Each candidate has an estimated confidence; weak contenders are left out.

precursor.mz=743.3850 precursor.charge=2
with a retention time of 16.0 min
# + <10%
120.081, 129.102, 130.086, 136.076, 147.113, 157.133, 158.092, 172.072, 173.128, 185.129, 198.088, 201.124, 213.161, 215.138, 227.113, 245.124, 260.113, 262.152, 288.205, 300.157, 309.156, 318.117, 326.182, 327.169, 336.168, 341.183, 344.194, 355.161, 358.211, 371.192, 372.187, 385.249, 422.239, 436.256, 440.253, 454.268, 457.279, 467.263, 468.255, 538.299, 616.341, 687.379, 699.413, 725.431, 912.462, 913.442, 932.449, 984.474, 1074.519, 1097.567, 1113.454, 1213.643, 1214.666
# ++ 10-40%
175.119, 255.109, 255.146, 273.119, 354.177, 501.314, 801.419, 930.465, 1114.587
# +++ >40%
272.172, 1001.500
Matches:
1. GNTVLAENADGGVIR: 99%
PTMs: none
Calculated mass: 1484.7583 Da
Mass error: -1.9 ppm
Intensity explained: 55%
Backbone bonds with an ion: 11 of 14
Measured neutral mass: 1484.755 Da
Order taken from the database: G1-N2, G11-V13
Annotation: y1 = 175.119; y2 = 288.205; y5 = 501.314; y6 = 616.341; y7 = 687.379; y7²⁺ = 344.194; y8 = 801.419; y9 = 930.465; y10 = 1001.500; y11 = 1114.587; y12 = 1213.643; b2 = 172.072; b3 = 273.119; b4 = 372.187; y1-NH3 = 158.092; y9-H2O = 912.462; y9-NH3 = 913.442; y10-NH3 = 984.474; y11-NH3 = 1097.567; b3-H2O = 255.109; b4-H2O = 354.177; b4-NH3 = 355.161; b5-H2O = 467.263; b6-H2O = 538.299; a3 = 245.124; int(LA-CO) = 157.133; int(TV-CO) = 173.128; int(LA) = 185.129; int(TV) = 201.124; int(VL) = 213.161

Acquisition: Enzyme used for proteolysis: trypsin. Instrument: Q Exactive HF (fragmentation by HCD).